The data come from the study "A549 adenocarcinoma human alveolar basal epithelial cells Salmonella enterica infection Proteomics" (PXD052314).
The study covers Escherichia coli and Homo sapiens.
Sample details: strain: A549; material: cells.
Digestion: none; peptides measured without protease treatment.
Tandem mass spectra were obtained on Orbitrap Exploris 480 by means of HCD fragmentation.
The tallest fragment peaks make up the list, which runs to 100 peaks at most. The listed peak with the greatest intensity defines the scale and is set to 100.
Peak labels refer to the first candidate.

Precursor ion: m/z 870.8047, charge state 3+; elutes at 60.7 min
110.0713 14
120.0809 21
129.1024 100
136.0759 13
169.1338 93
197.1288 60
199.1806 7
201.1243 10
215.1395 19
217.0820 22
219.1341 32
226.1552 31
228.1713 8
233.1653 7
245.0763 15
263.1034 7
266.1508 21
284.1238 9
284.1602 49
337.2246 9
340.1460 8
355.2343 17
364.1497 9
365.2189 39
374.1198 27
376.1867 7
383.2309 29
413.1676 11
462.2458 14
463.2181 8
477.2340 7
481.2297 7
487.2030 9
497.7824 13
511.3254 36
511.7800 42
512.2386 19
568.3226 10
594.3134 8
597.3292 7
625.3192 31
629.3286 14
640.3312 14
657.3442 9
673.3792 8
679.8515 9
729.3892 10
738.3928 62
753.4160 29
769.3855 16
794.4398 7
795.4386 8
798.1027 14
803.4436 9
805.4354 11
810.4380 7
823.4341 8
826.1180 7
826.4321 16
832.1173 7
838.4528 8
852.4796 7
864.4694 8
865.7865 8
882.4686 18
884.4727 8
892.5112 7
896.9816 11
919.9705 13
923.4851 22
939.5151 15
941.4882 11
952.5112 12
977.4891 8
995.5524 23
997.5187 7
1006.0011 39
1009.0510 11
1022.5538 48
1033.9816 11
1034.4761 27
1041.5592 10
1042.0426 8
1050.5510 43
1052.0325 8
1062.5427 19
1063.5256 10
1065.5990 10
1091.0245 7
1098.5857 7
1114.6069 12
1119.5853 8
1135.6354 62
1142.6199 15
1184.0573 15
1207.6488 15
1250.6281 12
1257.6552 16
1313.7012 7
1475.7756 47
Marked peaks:
y_2 +TV	219.13
y_4 +FD	481.23
y_5 +L	594.31
y_8 +GKI	892.51
y_11 +DEN	1250.63
y_13 +PK	1475.78
y_13^2+	738.39
y_19^2+	1050.55
y_22^2+ +SVK	1207.65
y_22^3+	805.44
y_23^3+ +V	838.45
b_2 +PV	197.13
b_3 +S	284.16
b_4 +V	383.23
b_5 +K	511.33
b_8 +PGE	794.44
b_9 +E	923.49
b_9^2+	462.25
b_10 +V	1022.55
b_10^2+	511.78
b_11 +I	1135.64
b_11^2+	568.32
b_18^2+	952.51
b_19^2+ +I	1009.05
b_20^2+ +L	1065.60
y_2-18	201.12
y_4-18	463.22
y_19-17^2+	1042.04
b_3-18	266.15
b_4-18	365.22
a_2	169.13
a_4	355.23
DT internal	217.08
KP internal	226.16
VK internal	228.17
DE internal	245.08
FD internal	263.10
PGE internal	284.12
FDT internal	364.15
LFD internal	376.19
PGEE internal	413.17
LFDT internal	477.23
PGEEV internal	512.24
PGEEVI internal	625.32
F immonium	120.08
Candidate: PVSVKPGEEVIPKDENGKILFDTV [0.99]
Modifications: none; Elemental formula: C118H192N28O38; Calculated monoisotopic mass: 2609.3952 Da; Backbone bonds with an ion: 15 of 23; Precursor neutral mass: 2609.392 Da; Order taken from the database: P6-E8, P12-K13, D14-N16, G17-K18, F21-D22, T23-V24